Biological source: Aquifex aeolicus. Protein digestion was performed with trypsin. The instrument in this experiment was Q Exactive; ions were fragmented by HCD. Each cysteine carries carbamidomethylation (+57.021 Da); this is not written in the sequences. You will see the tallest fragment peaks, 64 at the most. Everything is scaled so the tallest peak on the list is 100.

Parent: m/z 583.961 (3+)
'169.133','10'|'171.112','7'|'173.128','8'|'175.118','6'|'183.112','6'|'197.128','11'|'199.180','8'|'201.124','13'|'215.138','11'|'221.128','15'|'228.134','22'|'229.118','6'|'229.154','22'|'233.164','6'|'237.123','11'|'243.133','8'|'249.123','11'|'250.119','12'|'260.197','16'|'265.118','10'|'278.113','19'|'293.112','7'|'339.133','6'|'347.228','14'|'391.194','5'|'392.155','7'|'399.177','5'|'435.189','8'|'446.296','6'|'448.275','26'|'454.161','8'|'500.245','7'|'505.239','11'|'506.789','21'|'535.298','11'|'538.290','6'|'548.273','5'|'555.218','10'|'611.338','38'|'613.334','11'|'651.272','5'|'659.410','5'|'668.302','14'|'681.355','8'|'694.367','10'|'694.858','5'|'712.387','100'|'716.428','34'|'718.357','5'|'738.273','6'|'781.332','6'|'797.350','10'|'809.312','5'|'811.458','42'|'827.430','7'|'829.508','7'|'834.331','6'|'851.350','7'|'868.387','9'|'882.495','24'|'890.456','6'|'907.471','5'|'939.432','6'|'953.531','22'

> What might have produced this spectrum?
INYNYEAAVTYTSLK - 0.99

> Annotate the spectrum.
712.39: y(6)
811.46: y(7)
611.34: y(5)
448.28: y(4)
882.50: y(8)
228.13: b(2)
953.53: y(9)
278.11: int NY
260.20: y(2)
347.23: y(3)
668.30: b(5)
201.12: int VT
250.12: int NY-CO
237.12: int TY-CO
505.24: b(4)
265.12: int TY
555.22: int NYNY
694.37: y(6)-H2O
797.35: b(6)
868.39: b(7)
173.13: int VT-CO
435.19: int YEAA
293.11: int YE
392.16: int NYN
171.11: int AV
851.35: b(7)-NH3
183.11: int VT-H2O
939.43: b(8)
651.27: b(5)-NH3
391.19: b(3)